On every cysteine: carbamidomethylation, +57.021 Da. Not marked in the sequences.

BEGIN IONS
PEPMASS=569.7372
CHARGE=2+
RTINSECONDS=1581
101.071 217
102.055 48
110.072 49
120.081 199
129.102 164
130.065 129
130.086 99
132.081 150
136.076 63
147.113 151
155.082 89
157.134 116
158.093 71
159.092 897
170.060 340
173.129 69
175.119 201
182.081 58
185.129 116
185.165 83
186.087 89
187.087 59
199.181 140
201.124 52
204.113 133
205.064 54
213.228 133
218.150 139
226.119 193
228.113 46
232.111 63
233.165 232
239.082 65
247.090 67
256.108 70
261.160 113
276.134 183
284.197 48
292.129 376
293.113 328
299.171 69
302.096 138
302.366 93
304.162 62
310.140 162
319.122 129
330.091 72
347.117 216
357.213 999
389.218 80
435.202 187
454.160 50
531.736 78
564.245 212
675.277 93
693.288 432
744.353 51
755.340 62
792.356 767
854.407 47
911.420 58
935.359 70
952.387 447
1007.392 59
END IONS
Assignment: WCVEEMER
Certainty: 0.99
PTMs: only the fixed ones; Chemical formula: C47H71N13O16S2; Share of listed intensity explained: 36%; Neutral mass: 1137.460 Da; Order not shown by the fragments: none
Fragment matches:
175.119 → y1 +R
304.162 → y2 +E
435.202 → y3 +M
564.245 → y4 +E
693.288 → y5 +E
792.356 → y6 +V
952.387 → y7 +C
347.117 → b2 +WC
158.093 → y1-NH3
675.277 → y5-H2O
935.359 → y7-NH3
319.122 → a2
102.055 → imm. E
159.092 → imm. W

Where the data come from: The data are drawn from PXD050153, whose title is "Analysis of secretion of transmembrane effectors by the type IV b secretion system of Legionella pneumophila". The sample was sourced from Legionella pneumophila. The digestion used trypsin. Which instrument and fragmentation? Q Exactive and HCD.